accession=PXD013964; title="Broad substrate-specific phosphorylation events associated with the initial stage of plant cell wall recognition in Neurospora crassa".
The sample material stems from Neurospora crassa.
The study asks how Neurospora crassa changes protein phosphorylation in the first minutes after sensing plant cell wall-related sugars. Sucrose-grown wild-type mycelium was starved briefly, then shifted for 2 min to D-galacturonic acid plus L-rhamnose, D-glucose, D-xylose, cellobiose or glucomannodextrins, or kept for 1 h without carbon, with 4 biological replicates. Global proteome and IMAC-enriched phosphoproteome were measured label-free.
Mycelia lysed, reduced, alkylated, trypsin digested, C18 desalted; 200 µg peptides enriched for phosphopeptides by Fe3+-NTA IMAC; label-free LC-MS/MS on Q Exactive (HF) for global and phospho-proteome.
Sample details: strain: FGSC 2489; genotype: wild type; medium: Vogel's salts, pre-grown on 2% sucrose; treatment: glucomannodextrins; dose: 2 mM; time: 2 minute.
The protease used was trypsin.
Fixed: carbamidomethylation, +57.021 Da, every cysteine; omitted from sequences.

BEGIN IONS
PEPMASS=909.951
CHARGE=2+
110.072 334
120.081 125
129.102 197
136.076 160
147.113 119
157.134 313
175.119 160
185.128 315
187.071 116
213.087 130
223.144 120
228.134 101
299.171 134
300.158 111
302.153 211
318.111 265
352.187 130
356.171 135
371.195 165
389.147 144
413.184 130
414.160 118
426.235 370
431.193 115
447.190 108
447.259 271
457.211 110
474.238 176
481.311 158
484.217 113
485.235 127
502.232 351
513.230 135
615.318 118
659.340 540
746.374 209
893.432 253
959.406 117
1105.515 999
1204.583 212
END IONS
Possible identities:
  ALEGMIVPDFSPDSNVK [confident, 99%]
PTMs: none
Formula: C80H127N19O27S
Bond coverage: 10 of 16
From protein: Ubiquitin-activating enzyme E1 1 (NCU04370, Q7RWR0)
Position in protein: 767-783
Organism: Neurospora crassa
Measured neutral mass: 1817.887 Da
Order taken from the database: A1-L2, E3-G4, P8-D9, P12-D13, S14-V16
Matched peaks: 120.08 -> imm(F), 129.10 -> y1-H2O, 147.11 -> y1, 157.13 -> a2, 185.13 -> b2, 187.07 -> int EG, 213.09 -> int PD, 300.16 -> int LEG, 302.15 -> int GMI, 318.11 -> int EGM, 371.20 -> b4, 414.16 -> int PDSN, 431.19 -> int LEGM, 447.19 -> int PDFS, 447.26 -> y4, 474.24 -> a5, 484.22 -> b5-H2O, 502.23 -> b5, 513.23 -> int PDSNV, 615.32 -> b6, 659.34 -> y6, 746.37 -> y7, 893.43 -> y8, 1105.52 -> y10, 1204.58 -> y11